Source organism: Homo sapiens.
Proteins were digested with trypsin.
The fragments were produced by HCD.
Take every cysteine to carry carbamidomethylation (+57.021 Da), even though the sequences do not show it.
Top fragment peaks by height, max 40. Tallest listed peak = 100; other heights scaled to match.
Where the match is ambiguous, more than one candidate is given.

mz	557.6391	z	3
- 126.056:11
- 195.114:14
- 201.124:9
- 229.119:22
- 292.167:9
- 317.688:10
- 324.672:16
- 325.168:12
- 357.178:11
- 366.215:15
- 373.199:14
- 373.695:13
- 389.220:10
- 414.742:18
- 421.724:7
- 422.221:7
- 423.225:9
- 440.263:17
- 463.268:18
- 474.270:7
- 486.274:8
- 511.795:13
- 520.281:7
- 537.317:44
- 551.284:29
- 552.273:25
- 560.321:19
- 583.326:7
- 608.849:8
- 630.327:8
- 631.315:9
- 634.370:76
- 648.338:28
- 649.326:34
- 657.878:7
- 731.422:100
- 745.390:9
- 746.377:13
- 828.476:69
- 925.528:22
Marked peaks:
m/z 440.263: y(4)
m/z 537.317: y(5) +P
m/z 634.370: y(6) +P
m/z 317.688: y(6)(2+)
m/z 731.422: y(7) +P
m/z 366.215: y(7)(2+)
m/z 828.476: y(8) +P
m/z 414.742: y(8)(2+)
m/z 925.528: y(9) +P
m/z 463.268: y(9)(2+)
m/z 511.795: y(10)(2+) +P
m/z 560.321: y(11)(2+) +P
m/z 608.849: y(12)(2+) +P
m/z 229.119: b(2) +ID
m/z 357.178: b(3) +Q
m/z 551.284: b(5) +PP
m/z 648.338: b(6) +P
m/z 745.390: b(7) +P
m/z 630.327: b(6)-H2O
m/z 631.315: b(6)-NH3
m/z 201.124: a(2)
m/z 195.114: PP internal
m/z 292.167: PPP internal
m/z 389.220: PPPP internal
m/z 486.274: PPPPP internal
m/z 583.326: PPPPPP internal
First choice: IDQPPPPPPPPPPAPR as its M+1 isotope 0.90
Molecular formula: C79H120N20O20; Calculated mass: 1668.8988 Da; Cleavages seen: 11 of 15; Source protein: Disabled homolog 2-interacting protein (DAB2IP, Q5VWQ8); Organism: Homo sapiens; Precursor neutral mass: 1669.895 Da (M+1 peak)